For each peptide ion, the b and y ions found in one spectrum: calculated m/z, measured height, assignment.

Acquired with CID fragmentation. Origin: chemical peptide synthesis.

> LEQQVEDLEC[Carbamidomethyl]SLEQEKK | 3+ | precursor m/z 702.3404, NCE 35
[243.134]=90 [b(2)+]
[275.208]=20 [y(2)+]
[371.193]=40 [b(3)+]
[499.251]=30 [b(4)+]
[511.253]=20 [y(8)++]
[575.774]=20 [y(9)++]
[598.320]=60 [b(5)+]
[632.316]=50 [y(10)++]
[661.352]=10 [y(5)+]
[754.351]=510 [y(12)++]
[803.885]=460 [y(13)++]
[842.389]=10 [b(7)+]
[867.914]=410 [y(14)++]
[931.944]=1000 [y(15)++]
[996.465]=160 [y(16)++]
[1021.498]=20 [y(8)+]

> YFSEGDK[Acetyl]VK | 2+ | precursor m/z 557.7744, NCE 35
[246.181]=20 [y(2)+]
[311.139]=310 [b(2)+]
[359.193]=10 [y(6)++]
[398.171]=60 [b(3)+]
[402.709]=30 [y(7)++]
[416.287]=80 [y(3)+]
[435.187]=10 [b(7)++]
[476.243]=30 [y(8)++]
[484.722]=20 [b(8)++]
[527.214]=100 [b(4)+]
[531.314]=40 [y(4)+]
[588.335]=170 [y(5)+]
[699.262]=30 [b(6)+]
[717.378]=110 [y(6)+]
[804.410]=1000 [y(7)+]
[869.368]=20 [b(7)+]
[951.478]=40 [y(8)+]
[968.436]=90 [b(8)+]

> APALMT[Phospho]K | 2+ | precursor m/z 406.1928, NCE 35
[147.113]=220 [y(1)+]
[169.097]=270 [b(2)+]
[240.134]=120 [b(3)+]
[286.629]=90 [y(4)++]
[322.148]=790 [y(5)++]
[328.127]=500 [y(2)+]
[353.218]=210 [b(4)+]
[370.674]=1000 [y(6)++]
[459.167]=220 [y(3)+]
[484.259]=120 [b(5)+]
[572.251]=170 [y(4)+]
[643.288]=630 [y(5)+]
[665.273]=70 [b(6)+]
[740.341]=40 [y(6)+]

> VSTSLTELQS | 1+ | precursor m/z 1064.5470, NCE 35
[476.235]=10 [y(4)+]
[488.271]=20 [b(5)+]
[577.283]=70 [y(5)+]
[589.319]=30 [b(6)+]
[690.367]=50 [y(6)+]
[718.362]=210 [b(7)+]
[777.399]=150 [y(7)+]
[831.446]=520 [b(8)+]
[878.447]=40 [y(8)+]
[959.504]=1000 [b(9)+]

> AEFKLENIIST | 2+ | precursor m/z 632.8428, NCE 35
[201.087]=31 [b(2)+]
[320.182]=344 [y(3)+]
[348.155]=62 [b(3)+]
[416.714]=31 [b(7)++]
[433.266]=62 [y(4)+]
[459.269]=62 [y(8)++]
[473.256]=125 [b(8)++]
[476.250]=94 [b(4)+]
[529.798]=62 [b(9)++]
[532.803]=125 [y(9)++]
[547.309]=375 [y(5)+]
[573.314]=62 [b(10)++]
[589.334]=281 [b(5)+]
[597.324]=156 [y(10)++]
[676.351]=125 [y(6)+]
[718.377]=469 [b(6)+]
[789.435]=62 [y(7)+]
[832.420]=281 [b(7)+]
[917.530]=62 [y(8)+]
[945.504]=1000 [b(8)+]
[1064.599]=94 [y(9)+]

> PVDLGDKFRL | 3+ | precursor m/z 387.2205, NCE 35
[132.102]=64 [y(1)+]
[197.128]=106 [b(2)+]
[282.187]=106 [y(4)++]
[288.203]=64 [y(2)+]
[312.155]=447 [b(3)+]
[339.700]=21 [y(5)++]
[368.211]=170 [y(6)++]
[425.239]=1000 [b(4)+]
[435.271]=234 [y(3)+]
[436.729]=21 [b(8)++]
[482.261]=809 [b(5)+]
[514.780]=85 [b(9)++]
[531.801]=724 [y(9)++]
[563.366]=21 [y(4)+]
[597.288]=85 [b(6)+]
[735.415]=43 [y(6)+]

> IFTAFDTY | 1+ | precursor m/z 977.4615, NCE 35
[362.207]=30 [b(3)+]
[433.245]=70 [b(4)+]
[545.224]=80 [y(4)+]
[580.313]=230 [b(5)+]
[616.261]=70 [y(5)+]
[695.340]=330 [b(6)+]
[717.309]=230 [y(6)+]
[796.388]=1000 [b(7)+]
[864.377]=20 [y(7)+]

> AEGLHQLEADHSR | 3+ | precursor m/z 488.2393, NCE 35
[175.119]=53 [y(1)+]
[200.109]=53 [y(3)++]
[201.087]=237 [b(2)+]
[258.108]=132 [b(3)+]
[262.151]=53 [y(2)+]
[293.141]=105 [y(5)++]
[357.662]=53 [y(6)++]
[371.193]=26 [b(4)+]
[375.201]=53 [b(7)++]
[399.210]=105 [y(3)+]
[414.204]=53 [y(7)++]
[439.722]=79 [b(8)++]
[514.237]=79 [y(4)+]
[532.754]=105 [b(10)++]
[546.763]=395 [y(9)++]
[585.274]=132 [y(5)+]
[601.283]=79 [b(11)++]
[603.305]=53 [y(10)++]
[631.815]=1000 [y(11)++]
[644.799]=53 [b(12)++]
[696.337]=184 [y(12)++]
[714.317]=132 [y(6)+]
[749.394]=53 [b(7)+]
[827.401]=26 [y(7)+]
[878.437]=53 [b(8)+]

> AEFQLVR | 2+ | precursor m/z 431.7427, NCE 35
[175.119]=140 [y(1)+]
[201.087]=380 [b(2)+]
[274.187]=170 [y(2)+]
[331.703]=430 [y(5)++]
[348.155]=100 [b(3)+]
[387.271]=200 [y(3)+]
[396.224]=30 [y(6)++]
[476.214]=70 [b(4)+]
[515.330]=190 [y(4)+]
[589.298]=110 [b(5)+]
[662.398]=1000 [y(5)+]
[688.366]=130 [b(6)+]

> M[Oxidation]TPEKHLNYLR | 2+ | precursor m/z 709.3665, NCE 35
[249.090]=31 [b(2)+]
[288.203]=21 [y(2)+]
[408.230]=52 [y(6)++]
[451.266]=21 [y(3)+]
[472.277]=52 [y(7)++]
[475.186]=31 [b(4)+]
[565.309]=125 [y(4)+]
[585.325]=1000 [y(9)++]
[603.281]=31 [b(5)+]
[622.311]=21 [b(10)++]
[635.849]=94 [y(10)++]
[678.393]=604 [y(5)+]
[815.452]=583 [y(6)+]
[853.424]=31 [b(7)+]
[943.547]=125 [y(7)+]
[967.467]=31 [b(8)+]
[1072.590]=21 [y(8)+]
[1169.643]=240 [y(9)+]
[1243.614]=42 [b(10)+]
[1270.690]=10 [y(10)+]